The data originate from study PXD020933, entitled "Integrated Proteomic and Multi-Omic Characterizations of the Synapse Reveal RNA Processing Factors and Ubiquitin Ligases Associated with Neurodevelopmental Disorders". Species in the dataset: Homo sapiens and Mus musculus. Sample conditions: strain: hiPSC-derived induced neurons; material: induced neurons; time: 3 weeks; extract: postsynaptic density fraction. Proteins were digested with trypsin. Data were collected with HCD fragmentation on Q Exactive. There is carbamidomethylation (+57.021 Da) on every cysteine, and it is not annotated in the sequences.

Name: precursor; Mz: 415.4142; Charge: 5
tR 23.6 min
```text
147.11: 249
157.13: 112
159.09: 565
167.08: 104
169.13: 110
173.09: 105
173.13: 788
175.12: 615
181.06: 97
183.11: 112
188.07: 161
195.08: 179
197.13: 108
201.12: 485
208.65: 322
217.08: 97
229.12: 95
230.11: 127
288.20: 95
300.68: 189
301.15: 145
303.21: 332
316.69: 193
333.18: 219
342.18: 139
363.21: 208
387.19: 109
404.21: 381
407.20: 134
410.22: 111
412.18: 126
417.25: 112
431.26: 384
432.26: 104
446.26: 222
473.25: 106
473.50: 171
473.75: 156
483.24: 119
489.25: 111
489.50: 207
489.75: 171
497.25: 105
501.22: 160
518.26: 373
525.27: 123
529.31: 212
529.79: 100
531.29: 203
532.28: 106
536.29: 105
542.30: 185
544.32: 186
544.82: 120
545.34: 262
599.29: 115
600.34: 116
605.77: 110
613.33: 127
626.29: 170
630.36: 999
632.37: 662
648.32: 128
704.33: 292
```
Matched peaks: 175.12 -> y1 +R, 303.21 -> y2 +K, 208.65 -> y3++ +L, 545.34 -> y4 +E, 632.37 -> y5 +S, 316.69 -> y5++, 230.11 -> b2 +TQ, 536.29 -> y9-NH3++
Possible identities:
1) TQDDLM[+15.9949]KHQTNISELKR (0.99)
Elemental formula: C85H145N27O31S; Error: +1.2 ppm; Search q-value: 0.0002; Stretches of unproven order: T1-Q2, D3-I12